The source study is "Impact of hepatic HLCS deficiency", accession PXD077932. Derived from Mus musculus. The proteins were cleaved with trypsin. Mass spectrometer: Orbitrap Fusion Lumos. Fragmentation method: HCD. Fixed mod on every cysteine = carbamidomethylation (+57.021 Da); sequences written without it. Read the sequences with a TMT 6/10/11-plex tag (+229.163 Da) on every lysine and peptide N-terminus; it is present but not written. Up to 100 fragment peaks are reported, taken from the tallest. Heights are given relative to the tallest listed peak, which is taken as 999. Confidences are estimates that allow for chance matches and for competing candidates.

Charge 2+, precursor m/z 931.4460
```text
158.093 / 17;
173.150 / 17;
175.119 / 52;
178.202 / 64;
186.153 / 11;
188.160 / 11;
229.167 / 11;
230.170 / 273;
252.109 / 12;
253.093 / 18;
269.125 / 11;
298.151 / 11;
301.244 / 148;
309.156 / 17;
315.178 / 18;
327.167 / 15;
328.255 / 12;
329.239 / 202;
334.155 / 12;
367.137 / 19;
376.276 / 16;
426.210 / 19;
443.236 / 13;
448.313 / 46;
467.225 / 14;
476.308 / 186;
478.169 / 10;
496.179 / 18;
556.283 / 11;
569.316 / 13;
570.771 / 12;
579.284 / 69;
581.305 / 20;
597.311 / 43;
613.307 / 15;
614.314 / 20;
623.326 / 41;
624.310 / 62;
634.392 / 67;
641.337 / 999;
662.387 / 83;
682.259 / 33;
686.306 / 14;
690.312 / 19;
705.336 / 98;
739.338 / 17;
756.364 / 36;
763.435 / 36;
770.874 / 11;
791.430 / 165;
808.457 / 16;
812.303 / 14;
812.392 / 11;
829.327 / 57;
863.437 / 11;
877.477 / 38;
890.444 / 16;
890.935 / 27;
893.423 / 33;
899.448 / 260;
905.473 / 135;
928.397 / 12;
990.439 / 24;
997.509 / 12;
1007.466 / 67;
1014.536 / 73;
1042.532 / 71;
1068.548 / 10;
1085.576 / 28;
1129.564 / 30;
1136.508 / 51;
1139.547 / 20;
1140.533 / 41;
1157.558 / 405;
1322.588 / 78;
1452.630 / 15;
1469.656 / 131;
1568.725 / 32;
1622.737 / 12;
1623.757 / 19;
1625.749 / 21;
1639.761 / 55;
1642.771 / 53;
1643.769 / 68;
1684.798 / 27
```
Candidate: VFWENHDPTQGM[Oxidation]R, probability 99%
Elemental formula: C79[13C]4H121N22[15N]O24S; Monoisotopic mass: 1860.8780 Da; Explained intensity: 79%; Cleavages seen: 9 of 12; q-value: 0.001; Protein match: Mitochondrial peptide methionine sulfoxide reductase (Msra, Q9D6Y7); Precursor neutral mass: 1860.877 Da
Annotated peaks:
158.093 → y1-NH3
175.119 → y1
230.170 → intact tag
301.244 → a1
309.156 → PTQ-H2O internal
315.178 → y3-CH4SO
327.167 → PTQ internal
329.239 → b1
367.137 → NHD internal
443.236 → y4-CH4SO
448.313 → a2
476.308 → b2
496.179 → ENHD internal
570.771 → b7-NH3 2+
579.284 → b7 2+
634.392 → a3
641.337 → y6-CH4SO
662.387 → b3
705.336 → y6
756.364 → y7-CH4SO
763.435 → a4
770.874 → b11 2+
791.430 → b4
877.477 → a5
893.423 → y8-CH4SO
899.448 → precursor-CH4SO 2+
905.473 → b5
1007.466 → y9-CH4SO
1014.536 → a6
1042.532 → b6
1129.564 → a7
1136.508 → y10-CH4SO
1139.547 → b7-H2O
1140.533 → b7-NH3
1157.558 → b7
1322.588 → y11-CH4SO
1469.656 → y12-CH4SO